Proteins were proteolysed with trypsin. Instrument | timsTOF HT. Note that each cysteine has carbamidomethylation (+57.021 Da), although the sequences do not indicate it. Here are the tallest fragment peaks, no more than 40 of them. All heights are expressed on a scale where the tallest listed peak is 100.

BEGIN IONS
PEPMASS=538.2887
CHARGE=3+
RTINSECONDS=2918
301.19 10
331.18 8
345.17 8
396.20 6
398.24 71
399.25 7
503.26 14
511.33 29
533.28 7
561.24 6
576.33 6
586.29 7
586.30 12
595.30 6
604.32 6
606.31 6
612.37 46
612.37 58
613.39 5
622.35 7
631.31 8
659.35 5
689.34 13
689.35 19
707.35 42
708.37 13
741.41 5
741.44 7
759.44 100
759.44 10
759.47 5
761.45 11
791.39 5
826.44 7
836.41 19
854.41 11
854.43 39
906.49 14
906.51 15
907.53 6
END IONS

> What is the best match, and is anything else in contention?
MKAFGATFFTIPGPK
Probability: 99%

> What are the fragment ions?
y3 301.19
b3 331.18
y4 398.24
y5 511.33
b6 606.31
y6 612.37
b7-H2O 689.35
b7 707.35
y14 2+ 741.41
y7-H2O 741.44
y7 759.44
b8-H2O 836.41
b8 854.43
y8 906.51

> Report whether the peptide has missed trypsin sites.
The number of missed sites is 1: after K2.

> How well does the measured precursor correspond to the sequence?
Taking 538.2901 as the calculated m/z, the error equals -2.5 ppm.